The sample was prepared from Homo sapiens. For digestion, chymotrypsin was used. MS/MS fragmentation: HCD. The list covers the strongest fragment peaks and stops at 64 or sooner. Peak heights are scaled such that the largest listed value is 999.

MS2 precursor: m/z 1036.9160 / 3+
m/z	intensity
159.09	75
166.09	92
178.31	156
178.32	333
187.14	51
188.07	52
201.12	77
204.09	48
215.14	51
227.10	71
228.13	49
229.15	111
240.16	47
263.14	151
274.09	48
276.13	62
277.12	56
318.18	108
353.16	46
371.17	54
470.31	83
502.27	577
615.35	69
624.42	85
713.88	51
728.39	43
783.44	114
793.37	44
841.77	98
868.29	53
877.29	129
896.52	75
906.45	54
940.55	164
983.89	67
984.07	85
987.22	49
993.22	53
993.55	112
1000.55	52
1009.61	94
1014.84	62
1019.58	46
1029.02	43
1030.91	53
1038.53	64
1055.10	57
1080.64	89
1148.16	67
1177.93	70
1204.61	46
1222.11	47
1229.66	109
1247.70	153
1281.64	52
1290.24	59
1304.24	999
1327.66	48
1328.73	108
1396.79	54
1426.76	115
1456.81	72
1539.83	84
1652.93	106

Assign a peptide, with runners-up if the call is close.
RVTIPTDLIASSGDIIKVSAAGKEALPSWL
Conf.: 99%
Runners-up: none

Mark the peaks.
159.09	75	imm. W
166.09	92	unknown
178.31	156	unknown
178.32	333	unknown
187.14	51	TI-CO internal
188.07	52	unknown
201.12	77	VT internal
204.09	48	unknown
215.14	51	TI internal
227.10	71	unknown
228.13	49	unknown
229.15	111	unknown
240.16	47	unknown
263.14	151	unknown
274.09	48	unknown
276.13	62	unknown
277.12	56	unknown
318.18	108	y2
353.16	46	PSW-H2O internal
371.17	54	PSW internal
470.31	83	b4
502.27	577	y4
615.35	69	y5
624.42	85	unknown
713.88	51	b14++
728.39	43	unknown
783.44	114	b7
793.37	44	unknown
841.77	98	unknown
868.29	53	unknown
877.29	129	unknown
896.52	75	b8
906.45	54	unknown
940.55	164	b18++
983.89	67	unknown
984.07	85	b19++
987.22	49	unknown
993.22	53	unknown
993.55	112	unknown
1000.55	52	y9
1009.61	94	b9
1014.84	62	unknown
1019.58	46	b20++
1029.02	43	unknown
1030.91	53	parent-H2O+++
1038.53	64	unknown
1055.10	57	b21++
1080.64	89	b10
1148.16	67	unknown
1177.93	70	unknown
1204.61	46	unknown
1222.11	47	unknown
1229.66	109	y12
1247.70	153	b25++
1281.64	52	unknown
1290.24	59	unknown
1304.24	999	b26++
1327.66	48	unknown
1328.73	108	y13
1396.79	54	unknown
1426.76	115	b14
1456.81	72	y14
1539.83	84	b15
1652.93	106	b16